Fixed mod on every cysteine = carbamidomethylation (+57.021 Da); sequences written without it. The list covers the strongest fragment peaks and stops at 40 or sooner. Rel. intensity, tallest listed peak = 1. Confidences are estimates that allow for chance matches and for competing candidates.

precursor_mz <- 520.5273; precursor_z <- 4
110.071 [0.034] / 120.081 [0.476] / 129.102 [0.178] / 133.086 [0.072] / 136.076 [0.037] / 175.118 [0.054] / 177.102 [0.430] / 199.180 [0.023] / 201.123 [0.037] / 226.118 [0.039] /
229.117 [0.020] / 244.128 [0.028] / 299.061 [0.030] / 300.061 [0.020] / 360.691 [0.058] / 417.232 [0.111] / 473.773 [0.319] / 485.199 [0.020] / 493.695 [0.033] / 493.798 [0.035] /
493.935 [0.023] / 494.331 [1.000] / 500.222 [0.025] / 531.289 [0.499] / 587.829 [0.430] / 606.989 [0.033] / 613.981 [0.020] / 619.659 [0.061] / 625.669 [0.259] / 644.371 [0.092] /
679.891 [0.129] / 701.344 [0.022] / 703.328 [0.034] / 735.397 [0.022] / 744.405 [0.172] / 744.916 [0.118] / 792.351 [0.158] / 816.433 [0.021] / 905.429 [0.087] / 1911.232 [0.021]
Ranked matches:
  GFGSDKEAILDIITSRSNR [0.99]
Chemical formula: C88H147N27O31
Precursor error: +2.1 ppm
Matched intensity: 64%
Order not shown by the fragments: G1-F2, G3-K6, T14-N18
Peaks accounted for:
110.071 [0.034] [?] / 120.081 [0.476] [F immonium] / 129.102 [0.178] [?] / 133.086 [0.072] [?] / 136.076 [0.037] [?] / 175.118 [0.054] [y1] / 177.102 [0.430] [a2] / 199.180 [0.023] [?] / 201.123 [0.037] [int(LD-28)] / 226.118 [0.039] [?] /
229.117 [0.020] [int(LD)] / 244.128 [0.028] [int(DK)] / 299.061 [0.030] [?] / 300.061 [0.020] [?] / 360.691 [0.058] [y6(2+)] / 417.232 [0.111] [y7(2+)] / 473.773 [0.319] [y8(2+)] / 485.199 [0.020] [?] / 493.695 [0.033] [?] / 493.798 [0.035] [?] /
493.935 [0.023] [?] / 494.331 [1.000] [?] / 500.222 [0.025] [?] / 531.289 [0.499] [y9(2+)] / 587.829 [0.430] [y10(2+)] / 606.989 [0.033] [?] / 613.981 [0.020] [?] / 619.659 [0.061] [?] / 625.669 [0.259] [y17(3+)] / 644.371 [0.092] [y11(2+)] /
679.891 [0.129] [y12(2+)] / 701.344 [0.022] [?] / 703.328 [0.034] [?] / 735.397 [0.022] [y13-18(2+)] / 744.405 [0.172] [y13(2+)] / 744.916 [0.118] [?] / 792.351 [0.158] [b8] / 816.433 [0.021] [y7-17] / 905.429 [0.087] [b9] / 1911.232 [0.021] [?]

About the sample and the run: Species: Homo sapiens. Sample conditions: clinical group: acute myeloid leukemia; method: Q Exactive LC-MS/MS. The protease here was trypsin. Method used for fragmentation: HCD.